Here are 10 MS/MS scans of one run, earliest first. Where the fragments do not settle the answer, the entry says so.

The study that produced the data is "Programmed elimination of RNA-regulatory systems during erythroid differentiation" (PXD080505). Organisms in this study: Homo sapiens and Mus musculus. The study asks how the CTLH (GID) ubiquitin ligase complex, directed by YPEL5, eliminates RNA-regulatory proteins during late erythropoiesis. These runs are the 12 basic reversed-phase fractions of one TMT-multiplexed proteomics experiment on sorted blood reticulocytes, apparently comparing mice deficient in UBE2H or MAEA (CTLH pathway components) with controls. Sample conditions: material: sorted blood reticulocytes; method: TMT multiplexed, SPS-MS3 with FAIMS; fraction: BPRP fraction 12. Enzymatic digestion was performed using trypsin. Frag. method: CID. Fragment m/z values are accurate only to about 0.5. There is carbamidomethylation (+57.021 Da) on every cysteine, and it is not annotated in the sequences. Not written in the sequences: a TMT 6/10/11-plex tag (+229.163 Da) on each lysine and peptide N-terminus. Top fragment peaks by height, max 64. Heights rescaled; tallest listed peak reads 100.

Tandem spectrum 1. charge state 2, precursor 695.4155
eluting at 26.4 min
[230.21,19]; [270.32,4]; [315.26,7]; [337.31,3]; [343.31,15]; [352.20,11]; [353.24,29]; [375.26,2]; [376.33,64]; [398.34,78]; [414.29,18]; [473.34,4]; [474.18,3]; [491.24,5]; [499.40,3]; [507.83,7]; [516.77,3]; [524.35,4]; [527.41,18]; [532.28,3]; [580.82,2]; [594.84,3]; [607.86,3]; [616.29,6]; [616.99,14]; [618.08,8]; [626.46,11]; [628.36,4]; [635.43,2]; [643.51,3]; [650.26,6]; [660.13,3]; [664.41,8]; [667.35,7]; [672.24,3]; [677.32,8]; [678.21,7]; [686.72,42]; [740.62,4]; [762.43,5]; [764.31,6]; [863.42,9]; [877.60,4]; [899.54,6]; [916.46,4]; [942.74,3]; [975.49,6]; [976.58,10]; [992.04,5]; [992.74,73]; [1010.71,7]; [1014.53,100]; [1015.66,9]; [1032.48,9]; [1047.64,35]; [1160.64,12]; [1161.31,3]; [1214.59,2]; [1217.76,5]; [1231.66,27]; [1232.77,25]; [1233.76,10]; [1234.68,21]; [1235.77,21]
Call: IAIVNHDK and a sodium ion in place of a proton (+21.982 Da), position not fixed by the fragments (0.90)
Annotation: 1014.53 b7, 376.33 y1, 686.72 prec-18^2, 1047.64 y7, 414.29 b2, 527.41 b3, 343.31 b1, 626.46 b4, 976.58 y6, 863.42 y5, 1015.66 b7+i, 315.26 a1, 650.26 y3, 877.60 b6, 740.62 b5, 524.35 y7^2, 499.40 a3

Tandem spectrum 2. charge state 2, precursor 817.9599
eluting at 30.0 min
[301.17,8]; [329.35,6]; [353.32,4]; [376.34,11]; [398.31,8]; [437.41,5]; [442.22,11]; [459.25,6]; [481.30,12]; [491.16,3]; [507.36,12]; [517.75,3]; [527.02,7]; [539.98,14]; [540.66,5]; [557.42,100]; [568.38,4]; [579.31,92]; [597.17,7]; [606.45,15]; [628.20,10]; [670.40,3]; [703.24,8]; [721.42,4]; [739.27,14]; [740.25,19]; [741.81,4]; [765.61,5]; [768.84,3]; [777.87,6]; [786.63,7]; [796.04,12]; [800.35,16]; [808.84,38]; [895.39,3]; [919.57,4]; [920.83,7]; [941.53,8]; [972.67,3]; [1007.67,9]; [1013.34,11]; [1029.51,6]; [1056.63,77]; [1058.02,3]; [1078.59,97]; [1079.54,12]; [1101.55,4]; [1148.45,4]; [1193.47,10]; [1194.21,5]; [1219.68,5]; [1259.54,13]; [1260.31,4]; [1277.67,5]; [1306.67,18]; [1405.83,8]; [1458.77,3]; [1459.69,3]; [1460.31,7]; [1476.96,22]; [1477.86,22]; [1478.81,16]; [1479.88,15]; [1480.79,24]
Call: VIDHAIETEK + a sodium ion in place of a proton (+21.982 Da) (site open) (0.90)
Annotation: 557.42 b3, 1078.59 y7, 808.84 prec-18^2, 740.25 y4-17, 1306.67 y9, 739.27 y4-18, 539.98 y7^2, 1259.54 b9, 1079.54 y7+i, 442.22 b2, 376.34 y1, 628.20 y3, 1193.47 y8, 1007.67 b7, 301.17 a1, 941.53 y6, 329.35 b1, 765.61 b5

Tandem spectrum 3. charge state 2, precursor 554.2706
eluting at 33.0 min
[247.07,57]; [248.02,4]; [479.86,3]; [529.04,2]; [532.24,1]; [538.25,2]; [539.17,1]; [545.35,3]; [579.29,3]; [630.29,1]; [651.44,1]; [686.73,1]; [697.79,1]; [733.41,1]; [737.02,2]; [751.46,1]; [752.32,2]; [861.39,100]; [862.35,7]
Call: FSDPGQPM (0.60) / something else (0.40)
Annotation: 861.39 b6, 247.07 y2, 862.35 b6+i, 579.29 b3, 545.35 prec-18^2, 733.41 b5

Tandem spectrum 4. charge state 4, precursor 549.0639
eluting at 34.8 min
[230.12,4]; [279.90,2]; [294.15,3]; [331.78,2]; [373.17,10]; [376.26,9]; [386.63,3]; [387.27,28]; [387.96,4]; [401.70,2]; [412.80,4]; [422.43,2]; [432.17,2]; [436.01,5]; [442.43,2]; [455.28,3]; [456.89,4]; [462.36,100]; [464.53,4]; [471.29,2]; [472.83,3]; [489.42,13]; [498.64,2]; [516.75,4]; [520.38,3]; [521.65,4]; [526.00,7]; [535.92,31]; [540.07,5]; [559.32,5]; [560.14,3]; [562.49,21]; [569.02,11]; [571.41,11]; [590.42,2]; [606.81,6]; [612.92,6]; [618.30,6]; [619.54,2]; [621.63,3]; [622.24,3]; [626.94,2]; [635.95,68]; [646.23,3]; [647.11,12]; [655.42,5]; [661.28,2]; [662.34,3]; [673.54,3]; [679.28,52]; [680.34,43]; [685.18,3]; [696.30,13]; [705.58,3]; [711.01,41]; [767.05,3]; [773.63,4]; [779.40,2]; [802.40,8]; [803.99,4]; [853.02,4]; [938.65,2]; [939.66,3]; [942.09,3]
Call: KGEPAEAEVPSEIK plus a sodium ion in place of a proton (+21.982 Da), site not determined (0.90)
Annotation: 711.01 y11^2, 535.92 b6^2, 387.27 b3^2, 562.49 y8^2 or b7-18^2, 489.42 y2, 696.30 b9^2, 647.11 b8^2, 571.41 b7^2, 376.26 y1, 802.40 y5, 803.99 y13^2, 662.34 y10^2, 626.94 y9^2

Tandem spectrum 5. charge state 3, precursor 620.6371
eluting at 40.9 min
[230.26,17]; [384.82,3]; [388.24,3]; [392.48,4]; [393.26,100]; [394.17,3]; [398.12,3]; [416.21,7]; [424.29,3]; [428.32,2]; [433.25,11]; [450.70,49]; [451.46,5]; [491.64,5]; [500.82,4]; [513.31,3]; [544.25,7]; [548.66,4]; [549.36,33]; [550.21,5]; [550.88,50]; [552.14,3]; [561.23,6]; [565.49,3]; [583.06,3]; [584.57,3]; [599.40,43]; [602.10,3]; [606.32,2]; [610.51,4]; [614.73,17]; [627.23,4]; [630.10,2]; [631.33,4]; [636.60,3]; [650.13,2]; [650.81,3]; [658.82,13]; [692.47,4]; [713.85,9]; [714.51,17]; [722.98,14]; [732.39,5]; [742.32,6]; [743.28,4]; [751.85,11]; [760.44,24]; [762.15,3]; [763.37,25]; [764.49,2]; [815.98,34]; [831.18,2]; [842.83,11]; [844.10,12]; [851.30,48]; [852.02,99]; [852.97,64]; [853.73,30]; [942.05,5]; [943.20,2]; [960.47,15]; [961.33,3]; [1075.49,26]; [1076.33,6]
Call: WQSEAEDAMQGK + a sodium ion in place of a proton (+21.982 Da) (site open) (0.90)
Annotation: 550.88 y8^2, 450.70 y6^2, 549.36 b7^2, 763.37 y5, 760.44 b4, 714.51 b10^2, 614.73 prec-18^3, 960.47 b6, 722.98 y11^2, 658.82 y10^2, 433.25 y2, 713.85 y11-18^2, 561.23 y3, 742.32 b4-18, 732.39 a4, 692.47 y4, 631.33 b3, 388.24 a1, 961.33 b6+i, 764.49 y5+i

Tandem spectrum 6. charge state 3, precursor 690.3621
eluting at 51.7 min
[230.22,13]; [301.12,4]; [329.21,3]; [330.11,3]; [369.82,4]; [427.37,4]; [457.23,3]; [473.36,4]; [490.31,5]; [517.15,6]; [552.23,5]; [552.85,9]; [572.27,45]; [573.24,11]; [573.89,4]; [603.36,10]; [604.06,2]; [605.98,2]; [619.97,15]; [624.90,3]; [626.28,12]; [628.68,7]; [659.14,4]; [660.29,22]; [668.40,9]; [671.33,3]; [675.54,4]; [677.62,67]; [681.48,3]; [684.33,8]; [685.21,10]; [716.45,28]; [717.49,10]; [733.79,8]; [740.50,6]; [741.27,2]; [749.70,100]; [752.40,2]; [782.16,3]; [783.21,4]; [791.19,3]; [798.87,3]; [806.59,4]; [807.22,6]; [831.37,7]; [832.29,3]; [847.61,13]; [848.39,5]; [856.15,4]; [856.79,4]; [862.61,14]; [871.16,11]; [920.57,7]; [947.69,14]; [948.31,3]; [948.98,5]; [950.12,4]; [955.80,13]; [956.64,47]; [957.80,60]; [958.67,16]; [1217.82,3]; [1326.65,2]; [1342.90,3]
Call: VQDVCAQGEDILNK with a sodium ion in place of a proton (+21.982 Da) (unlocalised) (0.90)
Annotation: 749.70 y11^2, 677.62 b10^2, 572.27 b3, 716.45 y4, 619.97 y9^2 or b9^2, 847.61 b13^2, 573.24 b3+i, 871.16 y13^2, 717.49 y4+i, 603.36 y3, 668.40 b10-18^2, 733.79 b11^2, 684.33 prec-18^3, 490.31 y2, 301.12 a1, 329.21 b1, 671.33 b4, 457.23 b2

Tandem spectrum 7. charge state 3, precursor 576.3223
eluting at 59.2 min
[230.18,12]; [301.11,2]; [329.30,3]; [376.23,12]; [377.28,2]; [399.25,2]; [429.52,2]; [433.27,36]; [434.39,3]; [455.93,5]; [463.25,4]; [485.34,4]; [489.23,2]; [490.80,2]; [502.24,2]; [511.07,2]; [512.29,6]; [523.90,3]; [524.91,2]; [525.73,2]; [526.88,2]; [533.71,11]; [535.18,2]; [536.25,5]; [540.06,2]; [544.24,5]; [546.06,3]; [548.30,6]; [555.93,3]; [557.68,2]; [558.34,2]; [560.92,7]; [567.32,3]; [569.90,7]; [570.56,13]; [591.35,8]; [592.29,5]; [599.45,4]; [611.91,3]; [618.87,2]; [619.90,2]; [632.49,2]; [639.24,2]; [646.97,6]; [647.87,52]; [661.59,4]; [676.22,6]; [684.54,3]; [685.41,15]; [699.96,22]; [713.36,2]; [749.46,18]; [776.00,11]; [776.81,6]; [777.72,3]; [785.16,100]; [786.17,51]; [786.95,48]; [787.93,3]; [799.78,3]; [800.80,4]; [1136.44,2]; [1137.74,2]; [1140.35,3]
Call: VCQSLINVEGK plus a sodium ion in place of a proton (+21.982 Da), site not determined (0.90)
Annotation: 647.87 b9^2, 433.27 y2, 699.96 y10^2, 570.56 prec-18^3, 376.23 y1, 512.29 y7^2, 455.93 y6^2, 555.93 y8^2, 434.39 y2+i, 567.32 y3-17, 329.30 b1, 489.23 b2, 619.90 y9^2, 399.25 y5^2, 377.28 y1+i

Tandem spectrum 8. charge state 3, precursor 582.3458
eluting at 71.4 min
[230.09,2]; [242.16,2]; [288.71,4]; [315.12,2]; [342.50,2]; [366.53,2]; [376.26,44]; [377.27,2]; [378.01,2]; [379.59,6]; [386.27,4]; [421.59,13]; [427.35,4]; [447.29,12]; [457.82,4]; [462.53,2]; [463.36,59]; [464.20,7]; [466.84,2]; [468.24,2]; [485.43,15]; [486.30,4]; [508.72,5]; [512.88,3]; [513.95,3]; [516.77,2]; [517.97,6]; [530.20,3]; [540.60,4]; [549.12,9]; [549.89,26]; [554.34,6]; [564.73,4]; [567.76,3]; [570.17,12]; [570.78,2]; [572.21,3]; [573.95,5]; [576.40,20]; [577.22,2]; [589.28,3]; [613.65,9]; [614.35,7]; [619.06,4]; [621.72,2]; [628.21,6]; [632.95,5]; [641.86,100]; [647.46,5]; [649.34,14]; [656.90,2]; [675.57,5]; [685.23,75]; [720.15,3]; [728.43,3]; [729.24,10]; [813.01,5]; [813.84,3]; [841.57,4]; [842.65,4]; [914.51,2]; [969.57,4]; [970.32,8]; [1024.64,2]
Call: GVVQ[Deamidated]DLQQAISK (0.65) / GVVQDLQQ[Deamidated]AISK (0.20) / GVVQDLQ[Deamidated]QAISK (0.15)
The site of the modification is ambiguous.
Annotation, assuming the first: 641.86 b10^2, 685.23 b11^2, 463.36 y2, 376.26 y1, 549.89 b8^2, 576.40 y3, 485.43 b3, 421.59 b6^2, 464.20 y2+i, 614.35 b4, 647.46 y4, 288.71 y3^2, 486.30 b3+i, 386.27 b2, 377.27 y1+i, 577.22 y3+i

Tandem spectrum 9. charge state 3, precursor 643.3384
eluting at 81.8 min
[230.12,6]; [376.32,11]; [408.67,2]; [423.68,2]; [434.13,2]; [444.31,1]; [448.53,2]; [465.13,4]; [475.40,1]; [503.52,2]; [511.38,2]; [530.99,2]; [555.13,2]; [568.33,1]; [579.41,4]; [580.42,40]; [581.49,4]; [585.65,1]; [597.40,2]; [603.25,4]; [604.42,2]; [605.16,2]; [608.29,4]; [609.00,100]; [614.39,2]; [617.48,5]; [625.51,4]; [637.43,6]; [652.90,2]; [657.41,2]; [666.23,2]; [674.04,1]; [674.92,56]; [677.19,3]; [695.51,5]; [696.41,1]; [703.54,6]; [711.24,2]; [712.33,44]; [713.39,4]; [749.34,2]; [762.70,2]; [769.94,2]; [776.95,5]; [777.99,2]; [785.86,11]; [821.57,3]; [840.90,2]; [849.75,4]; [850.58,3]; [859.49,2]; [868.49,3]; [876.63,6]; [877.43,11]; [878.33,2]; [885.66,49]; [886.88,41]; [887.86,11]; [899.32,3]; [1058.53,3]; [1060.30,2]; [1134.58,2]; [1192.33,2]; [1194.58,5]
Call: GFYDGVMLVDGFK with a sodium ion in place of a proton (+21.982 Da) (unlocalised) (0.90)
Annotation: 609.00 y9^2, 674.92 b10^2, 712.33 b4, 580.42 y3, 376.32 y1, 703.54 b11^2, 776.95 b12^2, 579.41 b3-18, 713.39 b4+i, 581.49 y3+i, 821.57 y12^2, 868.49 b6, 434.13 b2, 597.40 b3

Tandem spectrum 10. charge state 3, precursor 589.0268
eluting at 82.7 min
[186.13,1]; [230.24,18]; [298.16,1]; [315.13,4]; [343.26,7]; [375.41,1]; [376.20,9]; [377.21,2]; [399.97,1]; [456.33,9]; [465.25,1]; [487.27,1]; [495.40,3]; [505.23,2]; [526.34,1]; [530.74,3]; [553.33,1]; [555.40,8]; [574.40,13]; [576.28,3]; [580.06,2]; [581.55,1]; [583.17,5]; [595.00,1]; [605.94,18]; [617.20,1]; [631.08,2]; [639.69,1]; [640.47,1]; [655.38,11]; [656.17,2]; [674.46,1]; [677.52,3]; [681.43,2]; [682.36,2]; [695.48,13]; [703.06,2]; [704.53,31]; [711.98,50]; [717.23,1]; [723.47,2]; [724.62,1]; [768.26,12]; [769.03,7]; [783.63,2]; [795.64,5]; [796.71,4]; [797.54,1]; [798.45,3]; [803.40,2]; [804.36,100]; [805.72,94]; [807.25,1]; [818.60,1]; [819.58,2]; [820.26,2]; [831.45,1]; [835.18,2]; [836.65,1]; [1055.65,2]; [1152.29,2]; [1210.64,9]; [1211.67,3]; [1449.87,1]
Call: none found